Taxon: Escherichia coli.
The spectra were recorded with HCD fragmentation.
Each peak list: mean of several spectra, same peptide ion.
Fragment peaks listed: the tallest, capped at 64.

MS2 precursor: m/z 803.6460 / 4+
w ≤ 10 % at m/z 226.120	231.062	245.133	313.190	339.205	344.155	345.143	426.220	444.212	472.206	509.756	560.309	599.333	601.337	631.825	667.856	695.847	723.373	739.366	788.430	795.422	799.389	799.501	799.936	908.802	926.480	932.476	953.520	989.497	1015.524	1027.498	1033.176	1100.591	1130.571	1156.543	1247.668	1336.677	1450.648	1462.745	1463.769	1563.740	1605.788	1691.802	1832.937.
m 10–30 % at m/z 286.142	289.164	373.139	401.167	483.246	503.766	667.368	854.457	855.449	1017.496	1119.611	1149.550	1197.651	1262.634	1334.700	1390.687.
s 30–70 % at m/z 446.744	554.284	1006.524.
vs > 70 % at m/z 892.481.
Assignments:
  226.120 internal-PQ
  231.062 internal-DD
  245.133 internal-LM
  286.142 b3
  289.164 y3
  313.190 internal-QLA
  339.205 internal-PQL
  344.155 internal-QSQ
  373.139 internal-ADDA
  401.167 b4
  426.220 y4
  444.212 a5
  446.744 y9++
  472.206 b5
  483.246 y5
  503.766 y10++
  554.284 y6
  560.309 y11++
  667.368 y7
  667.856 y13++
  723.373 y14-NH3++
  788.430 y15++
  795.422 y8
  799.389 p-NH3++++
  892.481 y9
  989.497 y10-NH3
  1006.524 y10
  1119.611 y11
  1247.668 y12
  1334.700 y13
Possible sequences:
#1 VADDAPLMERVEYM[Oxidation]LQSQINPQLAGHGGR: possible, 50%
#2 VADDAPLM[Oxidation]ERVEYMLQSQINPQLAGHGGR: possible, 45%
Too few site-determining ions to place the modification firmly.
Source protein: Fe/S biogenesis protein NfuA (nfuA, P63020) | Location: 101-129 | Protein's organism: Escherichia coli